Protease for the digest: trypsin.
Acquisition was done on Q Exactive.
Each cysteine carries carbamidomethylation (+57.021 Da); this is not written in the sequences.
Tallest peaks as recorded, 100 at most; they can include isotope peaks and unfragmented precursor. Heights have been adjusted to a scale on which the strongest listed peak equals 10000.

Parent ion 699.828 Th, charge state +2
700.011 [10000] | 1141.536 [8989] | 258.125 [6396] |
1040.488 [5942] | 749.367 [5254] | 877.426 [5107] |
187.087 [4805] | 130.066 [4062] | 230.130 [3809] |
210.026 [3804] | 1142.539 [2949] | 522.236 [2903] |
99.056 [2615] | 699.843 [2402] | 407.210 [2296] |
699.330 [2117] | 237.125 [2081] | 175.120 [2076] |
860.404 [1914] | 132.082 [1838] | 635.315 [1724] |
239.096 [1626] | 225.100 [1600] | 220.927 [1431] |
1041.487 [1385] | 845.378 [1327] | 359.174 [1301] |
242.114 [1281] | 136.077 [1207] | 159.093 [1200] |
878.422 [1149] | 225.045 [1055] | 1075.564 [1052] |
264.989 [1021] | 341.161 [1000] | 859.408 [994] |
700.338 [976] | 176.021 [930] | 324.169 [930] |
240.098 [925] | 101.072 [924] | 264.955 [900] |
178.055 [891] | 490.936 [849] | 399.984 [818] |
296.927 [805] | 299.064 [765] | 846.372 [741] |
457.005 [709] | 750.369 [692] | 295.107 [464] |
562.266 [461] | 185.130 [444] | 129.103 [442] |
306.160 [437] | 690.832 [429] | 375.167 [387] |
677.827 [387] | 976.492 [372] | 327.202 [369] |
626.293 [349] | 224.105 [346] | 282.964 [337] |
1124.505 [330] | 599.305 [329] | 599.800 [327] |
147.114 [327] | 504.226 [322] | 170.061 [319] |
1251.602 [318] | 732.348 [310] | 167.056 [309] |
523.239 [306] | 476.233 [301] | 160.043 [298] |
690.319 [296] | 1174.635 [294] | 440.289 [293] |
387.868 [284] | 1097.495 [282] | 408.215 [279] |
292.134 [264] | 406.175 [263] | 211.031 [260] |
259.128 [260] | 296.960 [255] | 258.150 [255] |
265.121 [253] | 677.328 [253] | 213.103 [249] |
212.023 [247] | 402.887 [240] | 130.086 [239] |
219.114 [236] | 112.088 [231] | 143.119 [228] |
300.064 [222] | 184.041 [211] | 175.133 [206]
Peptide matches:
1. AWTYQNIDTMR: 99%
Formula: C61H91N17O19S; Cleavages seen: 9 of 10; Measured neutral mass: 1397.641 Da; Stretches of unproven order: A1-W2
Assigned peaks: 101.072 Imm-Q; 112.088 Imm-R-17; 136.077 Imm-Y; 159.093 Imm-W; 175.120 y1; 230.130 a2; 237.125 internal TY-28; 258.125 b2; 259.128 b2 isotope; 265.121 internal TY; 306.160 y2; 341.161 b3-18; 359.174 b3; 406.175 internal YQN; 407.210 y3; 408.215 y3 isotope; 504.226 b4-18; 522.236 b4; 523.239 b4 isotope; 562.266 y9-18^2+; 635.315 y5; 690.832 parent-18^2+; 749.367 y6; 750.369 y6 isotope; 859.408 b7-18; 860.404 b7-17; 877.426 b7; 878.422 b7 isotope; 1040.488 y8; 1041.487 y8 isotope; 1124.505 y9-17; 1141.536 y9; 1142.539 y9 isotope